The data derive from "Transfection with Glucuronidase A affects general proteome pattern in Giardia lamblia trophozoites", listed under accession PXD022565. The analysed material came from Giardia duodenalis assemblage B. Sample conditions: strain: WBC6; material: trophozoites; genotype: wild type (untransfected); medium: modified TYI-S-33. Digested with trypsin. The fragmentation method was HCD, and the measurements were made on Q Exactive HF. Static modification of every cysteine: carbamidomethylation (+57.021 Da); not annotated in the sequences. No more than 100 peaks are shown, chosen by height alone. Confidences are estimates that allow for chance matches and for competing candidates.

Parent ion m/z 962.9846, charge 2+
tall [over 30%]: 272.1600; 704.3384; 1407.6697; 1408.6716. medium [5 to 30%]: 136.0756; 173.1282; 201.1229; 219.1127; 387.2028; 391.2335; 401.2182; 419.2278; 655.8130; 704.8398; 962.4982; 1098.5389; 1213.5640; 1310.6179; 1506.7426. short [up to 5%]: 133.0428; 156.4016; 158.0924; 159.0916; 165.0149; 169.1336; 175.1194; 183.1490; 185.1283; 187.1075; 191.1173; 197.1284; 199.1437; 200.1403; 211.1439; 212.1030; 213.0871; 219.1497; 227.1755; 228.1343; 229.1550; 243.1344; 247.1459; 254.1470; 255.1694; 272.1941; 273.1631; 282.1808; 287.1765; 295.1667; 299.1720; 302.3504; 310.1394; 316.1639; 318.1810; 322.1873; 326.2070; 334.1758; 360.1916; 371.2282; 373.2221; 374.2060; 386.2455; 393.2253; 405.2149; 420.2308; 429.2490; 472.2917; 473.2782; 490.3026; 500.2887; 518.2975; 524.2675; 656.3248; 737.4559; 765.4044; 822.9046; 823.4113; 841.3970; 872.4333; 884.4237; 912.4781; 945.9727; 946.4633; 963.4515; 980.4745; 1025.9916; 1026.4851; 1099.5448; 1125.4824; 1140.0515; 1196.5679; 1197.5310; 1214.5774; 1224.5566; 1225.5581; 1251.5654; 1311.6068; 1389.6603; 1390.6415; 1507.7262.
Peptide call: SIAFVPPDGEFQLMAFR 99%
Modified residues: none
Molecular formula: C90H133N21O24S
Theoretical neutral mass: 1923.9553 Da
Explained intensity: 78%
Bonds covered: 13 of 16
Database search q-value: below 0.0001
Source protein: Clathrin associated adaptor complex/ mu2 subunit/ C-terminal domain protein (QR46_2108, A0A132NUX3)
Location: 262-278
Neutral mass: 1923.955 Da
Interpreted peaks: y1-NH3 = 158.0924; internal VP-CO = 169.1336; a2 = 173.1282; y1 = 175.1194; internal IA = 185.1283; internal AF-CO = 191.1173; internal VP = 197.1284; b2 = 201.1229; internal PD = 213.0871; internal AF = 219.1127; internal FV-CO = 219.1497; internal FV = 247.1459; b3-H2O = 254.1470; b3 = 272.1600; b3 13C = 273.1631; internal PPD = 310.1394; internal AFV = 318.1810; y2 = 322.1873; a4 = 391.2335; y3 = 393.2253; b4-H2O = 401.2182; b4 = 419.2278; b4 13C = 420.2308; a5 = 490.3026; b5-H2O = 500.2887; b5 = 518.2975; y4 = 524.2675; y11^2 = 655.8130; y12^2 = 704.3384; y12^2 13C = 704.8398; y6 = 765.4044; y7 = 912.4781; y9 = 1098.5389; y9 13C = 1099.5448; y10 = 1213.5640; y10 13C = 1214.5774; y11 = 1310.6179; y12-H2O = 1389.6603; y12-NH3 = 1390.6415; y12 = 1407.6697; y12 13C = 1408.6716; y13 = 1506.7426